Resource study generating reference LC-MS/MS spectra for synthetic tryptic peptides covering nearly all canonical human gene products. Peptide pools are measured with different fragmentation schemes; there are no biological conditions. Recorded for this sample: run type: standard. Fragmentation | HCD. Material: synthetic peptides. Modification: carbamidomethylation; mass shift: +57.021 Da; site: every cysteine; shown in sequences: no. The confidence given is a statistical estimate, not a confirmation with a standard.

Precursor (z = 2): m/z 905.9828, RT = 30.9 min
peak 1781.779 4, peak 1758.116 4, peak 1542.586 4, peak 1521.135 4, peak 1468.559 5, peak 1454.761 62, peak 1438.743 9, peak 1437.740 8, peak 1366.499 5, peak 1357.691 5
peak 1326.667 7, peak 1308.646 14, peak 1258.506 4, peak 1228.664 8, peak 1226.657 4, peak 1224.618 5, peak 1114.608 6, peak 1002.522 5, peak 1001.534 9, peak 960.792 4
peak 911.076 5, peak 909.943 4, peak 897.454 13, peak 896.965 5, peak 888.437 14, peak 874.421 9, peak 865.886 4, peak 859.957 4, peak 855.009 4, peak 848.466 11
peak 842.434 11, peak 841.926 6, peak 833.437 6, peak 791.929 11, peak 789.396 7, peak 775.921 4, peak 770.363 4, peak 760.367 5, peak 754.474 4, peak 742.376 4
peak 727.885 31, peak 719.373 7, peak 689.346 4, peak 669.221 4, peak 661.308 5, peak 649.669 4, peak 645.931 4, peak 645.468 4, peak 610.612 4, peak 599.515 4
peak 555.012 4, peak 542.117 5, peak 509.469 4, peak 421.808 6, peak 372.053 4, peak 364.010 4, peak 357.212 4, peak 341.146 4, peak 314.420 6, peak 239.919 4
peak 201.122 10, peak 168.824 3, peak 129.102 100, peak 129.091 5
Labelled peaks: y6 (789.396) | y7 +V (888.437) | y8 +L (1001.534) | y9 +L (1114.608) | y10 +N (1228.664) | y11 +E (1357.691) | y12 +P (1454.761) | y12++ (727.885) | y13++ +K (791.929) | y14++ +L (848.466) | b3 +DLK (357.212) | y1-H2O (129.102) | y12-NH3 (1437.740) | y12-NH3++ (719.373) | a2 (201.122) | parent-H2O++ (896.965) | internal PEN (341.146) | y12-NH3 isotope (1438.743)
Likeliest peptide: DLKPENLLVQRNEDK
Estimated probability: 0.99
Bond coverage: 9 of 14